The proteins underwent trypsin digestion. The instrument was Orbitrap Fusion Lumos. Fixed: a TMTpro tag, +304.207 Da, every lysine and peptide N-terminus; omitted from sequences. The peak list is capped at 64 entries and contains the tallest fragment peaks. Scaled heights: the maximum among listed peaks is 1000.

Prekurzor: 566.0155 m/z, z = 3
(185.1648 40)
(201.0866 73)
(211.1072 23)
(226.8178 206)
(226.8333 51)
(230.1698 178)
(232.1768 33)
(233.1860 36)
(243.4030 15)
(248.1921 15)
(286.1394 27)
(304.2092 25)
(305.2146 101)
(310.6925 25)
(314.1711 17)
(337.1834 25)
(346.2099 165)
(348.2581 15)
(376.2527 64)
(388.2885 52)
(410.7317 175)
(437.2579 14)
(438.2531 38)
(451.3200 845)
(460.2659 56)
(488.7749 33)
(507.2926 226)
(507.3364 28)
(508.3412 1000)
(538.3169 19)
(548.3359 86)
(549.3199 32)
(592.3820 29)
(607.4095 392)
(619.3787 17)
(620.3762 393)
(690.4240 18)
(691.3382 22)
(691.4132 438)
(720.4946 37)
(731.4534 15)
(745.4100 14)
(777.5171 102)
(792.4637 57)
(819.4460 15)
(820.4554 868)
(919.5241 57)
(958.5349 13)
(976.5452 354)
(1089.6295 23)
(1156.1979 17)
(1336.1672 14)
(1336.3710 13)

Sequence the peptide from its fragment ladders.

Precursor: m/z 566.0155; charge: 3+; neutral mass: 1695.025 Da.

y ladder from the C-terminus, baseline water + proton = 19.018:
y1 451.3200: +432.3022 = K(+304.21)
y2 508.3412: +57.0212 = G
y3 607.4095: +99.0683 = V
y4 720.4946: +113.0851 = L/I
y5 777.5171: +57.0225 = G
The gap from the last y ion to the whole peptide (MH+) is 918.51, which corresponds to an unresolved gap

b series from the N-terminal end, starting value H+ (1.007):
b1 376.2527: +375.2454 = A with the terminal +304.21
b2 507.2926: +131.0399 = M
b3 620.3762: +113.0836 = L/I
b4 691.4132: +71.0370 = A
b5 820.4554: +129.0422 = E
b6 919.5241: +99.0687 = V
b7 976.5452: +57.0211 = G
b8 1089.6295: +113.0843 = L/I
From the last b ion to the whole peptide (MH+, less water): 588.39 = a gap that could be K(+304.21) + R

The matched peptide reads AMLAEVGLVGK and has a calculated mass of 1695.025 Da. These steps cannot tell L from I.

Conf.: 0.99
Fragment annotation: 508.3412 (y2); 820.4554 (b5); 451.3200 (y1); 691.4132 (b4); 620.3762 (b3); 607.4095 (y3); 976.5452 (b7); 507.2926 (b2); 777.5171 (y5); 305.2146 (intact tag); 201.0866 (int AE); 376.2527 (b1); 792.4637 (a5); 919.5241 (b6); 720.4946 (y4); 592.3820 (a3); 286.1394 (int EVG); 304.2092 (y3(2+)); 1089.6295 (b8); 314.1711 (int LAE); 348.2581 (a1); 958.5349 (b7-H2O)